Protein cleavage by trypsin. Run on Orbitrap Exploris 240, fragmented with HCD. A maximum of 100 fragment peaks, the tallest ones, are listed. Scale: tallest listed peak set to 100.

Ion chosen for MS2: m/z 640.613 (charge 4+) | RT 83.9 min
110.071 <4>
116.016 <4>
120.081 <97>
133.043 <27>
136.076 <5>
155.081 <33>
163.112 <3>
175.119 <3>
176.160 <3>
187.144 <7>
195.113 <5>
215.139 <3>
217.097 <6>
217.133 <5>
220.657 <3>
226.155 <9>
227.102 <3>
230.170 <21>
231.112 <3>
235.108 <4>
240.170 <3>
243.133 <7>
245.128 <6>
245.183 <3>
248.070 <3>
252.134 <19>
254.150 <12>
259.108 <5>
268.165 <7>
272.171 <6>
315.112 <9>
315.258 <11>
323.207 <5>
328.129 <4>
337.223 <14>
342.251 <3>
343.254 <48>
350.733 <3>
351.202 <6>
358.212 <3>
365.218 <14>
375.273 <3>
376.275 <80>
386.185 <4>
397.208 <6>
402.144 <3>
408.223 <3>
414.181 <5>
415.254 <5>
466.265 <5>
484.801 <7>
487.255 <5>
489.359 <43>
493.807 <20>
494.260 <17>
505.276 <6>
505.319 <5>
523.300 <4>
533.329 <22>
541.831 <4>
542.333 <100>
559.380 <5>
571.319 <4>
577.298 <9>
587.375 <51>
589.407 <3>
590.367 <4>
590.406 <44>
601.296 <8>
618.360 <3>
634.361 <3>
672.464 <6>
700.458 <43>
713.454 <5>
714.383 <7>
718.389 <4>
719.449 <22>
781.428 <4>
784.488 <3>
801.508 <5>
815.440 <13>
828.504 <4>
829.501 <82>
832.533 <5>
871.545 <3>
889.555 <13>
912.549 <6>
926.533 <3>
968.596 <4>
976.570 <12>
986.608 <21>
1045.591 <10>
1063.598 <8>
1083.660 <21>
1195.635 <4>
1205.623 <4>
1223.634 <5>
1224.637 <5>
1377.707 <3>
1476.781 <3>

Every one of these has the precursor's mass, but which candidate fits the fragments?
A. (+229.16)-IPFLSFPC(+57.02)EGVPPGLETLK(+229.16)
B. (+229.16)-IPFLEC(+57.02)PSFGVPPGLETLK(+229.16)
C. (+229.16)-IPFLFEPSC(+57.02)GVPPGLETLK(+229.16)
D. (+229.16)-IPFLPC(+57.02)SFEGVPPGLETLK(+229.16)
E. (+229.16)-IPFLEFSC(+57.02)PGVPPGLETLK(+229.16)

E
Matches among the b and y ions: 16 for A, 17 for B, 17 for C, 16 for D and 20 for E.

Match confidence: 0.99
Fragment annotation: y1+ 376.275; y2+ 489.359; y2++ 245.183; y3+ 590.406; y4+ 719.449; y5+ 832.533; y6+ 889.555; y7+ 986.608; y7++ 493.807; y8+ 1083.660; y8++ 542.333; b1+ 343.254; b3+ 587.375; b4+ 700.458; b5+ 829.501; b6+ 976.570; b7+ 1063.598; b8+ 1223.634; b10+ 1377.707; b11+ 1476.781; y6-H2O+ 871.545; y7-H2O+ 968.596; y7-H2O++ 484.801; y8-H2O++ 533.329; b7-H2O+ 1045.591; b8-H2O+ 1205.623; a1+ 315.258; a3+ 559.380; a4+ 672.464; a5+ 801.508; a8+ 1195.635; PG internal 155.081; TL-CO internal 187.144; PP internal 195.113; TL internal 215.139; FS-H2O internal 217.097; PF-CO internal 217.133; FS internal 235.108; LE internal 243.133; PF internal 245.128; SC(+57.02) internal 248.070; PPG internal 252.134; PGV internal 254.150; PGL internal 268.165; C(+57.02)PG internal 315.112; PGVP internal 351.202; PFL internal 358.212; PPGL internal 365.218; PGLE internal 397.208; SC(+57.02)PG internal 402.144; C(+57.02)PGV internal 414.181; PFLE internal 487.255; PPGLE internal 494.260; PGVPPG internal 505.276; immonium F 120.081; immonium C(cam) 133.043; cleaved tag 230.170; b8+ M+1 1224.637